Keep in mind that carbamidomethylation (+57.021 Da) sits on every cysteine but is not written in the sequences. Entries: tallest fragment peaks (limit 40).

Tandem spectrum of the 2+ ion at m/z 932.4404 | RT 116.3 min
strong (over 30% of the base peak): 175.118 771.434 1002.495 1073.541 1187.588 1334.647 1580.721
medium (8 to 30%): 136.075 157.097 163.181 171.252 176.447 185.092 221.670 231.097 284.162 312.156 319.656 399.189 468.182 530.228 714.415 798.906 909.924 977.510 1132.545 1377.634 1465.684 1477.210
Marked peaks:
  175.118 y(1)
  714.415 y(6)
  771.434 y(7)
  1002.495 y(9)
  1073.541 y(10)
  1187.588 y(11)
  1334.647 y(12)
  1465.684 y(13)
  1580.721 y(14)
  185.092 b(2)
  284.162 b(3)
  399.189 b(4)
  530.228 b(5)
  157.097 a(2)
  312.156 PVD internal
Top candidate: SPVDMFNAACGPESLIR (very strong, 99%)
Modifications: only the fixed ones; Chemical formula: C79H126N22O26S2; Monoisotopic mass: 1862.8655 Da; Explained intensity: 73%; Cleavages seen: 10 of 16; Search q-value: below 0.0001; Protein match: Inner membrane protein YagU (yagU, P0AAA2); Taxon: Escherichia coli

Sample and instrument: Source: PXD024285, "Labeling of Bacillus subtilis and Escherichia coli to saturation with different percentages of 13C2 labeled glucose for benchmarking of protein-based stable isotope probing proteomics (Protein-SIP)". The study's record names Escherichia coli and Bacillus subtilis subsp. subtilis 6051-HGW. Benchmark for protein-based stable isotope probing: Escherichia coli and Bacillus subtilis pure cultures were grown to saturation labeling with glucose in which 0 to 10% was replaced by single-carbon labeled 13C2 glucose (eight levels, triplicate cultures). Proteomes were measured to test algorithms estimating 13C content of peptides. Conditions of this sample: strain: K12; material: cells; medium: M9 minimal medium with glucose; treatment: glucose-2-13C labeling; dose: 0% 13C2 glucose (natural abundance). The sample was digested using trypsin. Acquisition details: instrument Q Exactive Plus, fragmentation HCD.